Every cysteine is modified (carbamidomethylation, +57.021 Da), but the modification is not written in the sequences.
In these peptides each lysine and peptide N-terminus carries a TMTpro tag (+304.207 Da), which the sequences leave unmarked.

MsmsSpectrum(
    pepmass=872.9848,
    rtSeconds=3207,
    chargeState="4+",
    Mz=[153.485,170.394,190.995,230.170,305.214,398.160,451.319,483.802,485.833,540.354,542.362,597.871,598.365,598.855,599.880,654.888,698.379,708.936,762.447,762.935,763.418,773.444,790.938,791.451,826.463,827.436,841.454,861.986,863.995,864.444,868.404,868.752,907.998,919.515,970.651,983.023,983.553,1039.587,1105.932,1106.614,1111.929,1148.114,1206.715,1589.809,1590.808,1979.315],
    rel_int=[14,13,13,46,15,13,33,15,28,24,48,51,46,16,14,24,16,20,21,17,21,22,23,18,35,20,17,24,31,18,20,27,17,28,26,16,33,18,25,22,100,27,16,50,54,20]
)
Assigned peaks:
451.319 → y1 +K
970.651 → y3 +SK
485.833 → y3++
542.362 → y4++ +I
599.880 → y5++ +D
708.936 → y7++ +AF
698.379 → y13+++
841.454 → y17+++
540.354 → b4++
597.871 → b5++ +D
654.888 → b6++ +N
762.447 → b8++ +SQ
790.938 → b9++ +G
826.463 → b10++ +A
907.998 → b11++ +Y
305.214 → cleaved tag
Ranked matches:
- KQTIDNSQGAYQEAFDISKK picked at isotope +1 (fair)
- KQTIDNSQGAYQ(+0.98)EAFDISKK (speculative)
Measured neutral mass: 3487.910 Da (M+1 peak)

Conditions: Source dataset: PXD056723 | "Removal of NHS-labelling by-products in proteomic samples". Species listed for the study: Homo sapiens and Bos taurus. Sample details: strain: Expi293; material: cell line tryptic peptides; treatment: Tris quench. The protease used was trypsin. Fragment spectra were generated by HCD and measured on Orbitrap Ascend.